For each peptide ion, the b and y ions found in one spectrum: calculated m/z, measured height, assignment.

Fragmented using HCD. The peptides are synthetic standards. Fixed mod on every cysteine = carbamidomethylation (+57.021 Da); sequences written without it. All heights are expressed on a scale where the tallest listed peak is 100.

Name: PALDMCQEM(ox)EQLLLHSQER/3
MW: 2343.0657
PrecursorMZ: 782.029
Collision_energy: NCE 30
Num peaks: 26
169.097 93 b2
175.119 24 y1
282.181 26 b3
328.659 18 y5^2+
385.201 5 y6^2+
397.208 53 b4
432.220 9 y3
441.743 7 y7^2+
519.252 66 y4
528.249 16 b5
562.315 5 y9^2+
656.311 100 y5
688.279 7 b6
769.395 75 y6
816.338 7 b7
828.904 7 y13^2+
882.479 55 y7
908.919 24 y14^2+
945.380 8 b8
974.440 30 y15^2+
995.563 33 y8
1031.953 23 y16^2+
1088.495 17 y17^2+
1123.622 21 y9
1124.014 13 y18^2+
1252.664 5 y10

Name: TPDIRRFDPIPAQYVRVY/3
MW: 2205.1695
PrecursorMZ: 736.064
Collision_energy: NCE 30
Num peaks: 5
498.269 4 y8^2+
501.262 100 b8^2+
606.330 4 b10^2+
995.531 5 y8
1205.668 25 y10

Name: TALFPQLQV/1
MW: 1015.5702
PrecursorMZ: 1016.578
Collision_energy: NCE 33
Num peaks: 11
173.092 28 b2
246.145 8 y2
286.176 55 b3
359.229 24 y3
433.245 11 b4
487.287 4 y4
530.297 1 b5
584.340 100 y5
658.356 7 b6
731.409 11 y6
771.440 4 b7

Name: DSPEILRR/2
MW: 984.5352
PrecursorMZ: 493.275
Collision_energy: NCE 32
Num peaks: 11
175.119 23 y1
203.066 3 b2
279.198 9 y4^2+
392.245 38 y6^2+
429.162 2 b4
435.761 100 y7^2+
444.304 3 y3
557.388 4 y4
686.431 2 y5
783.484 3 y6
811.431 5 b7

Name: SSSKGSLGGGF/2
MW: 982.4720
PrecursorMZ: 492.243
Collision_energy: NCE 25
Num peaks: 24
166.086 100 y1
175.071 23 b2
223.108 63 y2
224.114 5 b5^2+
280.129 16 y3
337.151 22 y4
352.682 2 b8^2+
381.193 7 b9^2+
390.198 3 b4
405.211 1 y9^2+
409.704 11 b10^2+
447.220 3 b5
448.727 3 y10^2+
450.235 8 y5
534.252 8 b6
537.267 2 y6
594.288 8 y7
647.336 27 b7
704.357 21 b8
722.383 8 y8
761.379 37 b9
809.415 59 y9
818.400 79 b10
896.447 7 y10

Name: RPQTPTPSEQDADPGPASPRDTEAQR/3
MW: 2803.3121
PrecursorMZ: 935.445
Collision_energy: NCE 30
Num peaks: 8
175.119 2 y1
374.215 2 y3
604.305 3 y5
681.368 1 b6
691.345 100 y13^2+
784.377 4 y15^2+
1237.581 3 b11
1423.645 20 b13

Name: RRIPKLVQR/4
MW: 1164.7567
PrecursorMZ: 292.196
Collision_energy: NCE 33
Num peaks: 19
157.108 50 b2^2+
175.119 68 y1
201.627 2 y3^2+
213.650 11 b3^2+
255.513 8 b6^3+
262.177 11 b4^2+
303.178 96 y2
313.210 14 b2
326.224 100 b5^2+
331.222 1 b8^3+
382.766 4 b6^2+
402.246 78 y3
426.294 1 b3
427.285 1 y7^2+
505.335 1 y8^2+
515.330 19 y4
523.346 13 b4
643.425 3 y5
651.441 7 b5

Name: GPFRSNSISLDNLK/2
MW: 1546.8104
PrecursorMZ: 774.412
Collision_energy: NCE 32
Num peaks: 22
147.113 60 y1
155.081 10 b2
260.197 35 y2
374.240 45 y3
458.251 10 b4
473.741 10 b9^2+
489.267 25 y4
587.796 20 b11^2+
602.351 10 y5
644.818 15 b12^2+
659.326 10 b6
689.383 25 y6
701.360 20 b13^2+
746.358 20 b7
859.442 60 b8
889.499 5 y8
946.474 35 b9
1059.558 30 b10
1090.574 10 y10
1174.585 100 b11
1288.628 70 b12
1401.712 25 b13

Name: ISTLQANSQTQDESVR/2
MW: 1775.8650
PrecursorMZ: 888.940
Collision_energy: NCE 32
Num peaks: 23
175.119 16 y1
201.123 7 b2
274.187 6 y2
302.171 23 b3
361.219 21 y3
415.255 8 b4
490.262 31 y4
543.314 5 b5
605.289 21 y5
614.351 5 b6
681.816 2 y12^2+
728.394 2 b7
733.348 17 y6
738.358 2 y13^2+
815.426 2 b8
834.395 42 y7
962.454 21 y8
1049.486 48 y9
1163.529 75 y10
1234.566 100 y11
1362.624 52 y12
1475.708 7 y13
1576.756 3 y14